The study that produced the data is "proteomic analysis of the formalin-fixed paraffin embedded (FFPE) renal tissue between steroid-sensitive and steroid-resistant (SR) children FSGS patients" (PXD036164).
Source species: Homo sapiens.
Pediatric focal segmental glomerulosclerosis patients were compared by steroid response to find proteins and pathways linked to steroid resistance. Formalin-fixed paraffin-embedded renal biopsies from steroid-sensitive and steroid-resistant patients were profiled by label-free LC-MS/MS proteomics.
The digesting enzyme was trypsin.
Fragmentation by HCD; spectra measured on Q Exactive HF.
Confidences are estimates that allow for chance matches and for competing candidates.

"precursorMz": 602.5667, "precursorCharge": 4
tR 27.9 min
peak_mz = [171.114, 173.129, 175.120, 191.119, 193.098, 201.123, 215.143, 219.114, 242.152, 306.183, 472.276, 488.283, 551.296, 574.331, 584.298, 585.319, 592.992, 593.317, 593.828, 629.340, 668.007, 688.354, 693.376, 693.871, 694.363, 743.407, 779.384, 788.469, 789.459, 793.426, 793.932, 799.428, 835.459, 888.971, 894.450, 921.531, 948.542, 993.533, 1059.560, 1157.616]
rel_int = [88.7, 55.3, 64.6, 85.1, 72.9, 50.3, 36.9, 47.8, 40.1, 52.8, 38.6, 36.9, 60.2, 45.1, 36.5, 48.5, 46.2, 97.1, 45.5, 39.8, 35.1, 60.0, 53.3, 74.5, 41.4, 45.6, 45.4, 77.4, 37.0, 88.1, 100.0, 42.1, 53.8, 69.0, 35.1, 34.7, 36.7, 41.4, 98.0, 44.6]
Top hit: AVAFQNPQTH[Carbamidomethyl]VIENLHAAAYR (very weak)
Observed mass: 2406.238 Da
Peak assignments: [(175.120, "y1"), (551.296, "y5"), (688.354, "y6"), (1157.616, "y10"), (888.971, "y15 2+"), (171.114, "b2"), (242.152, "b3")]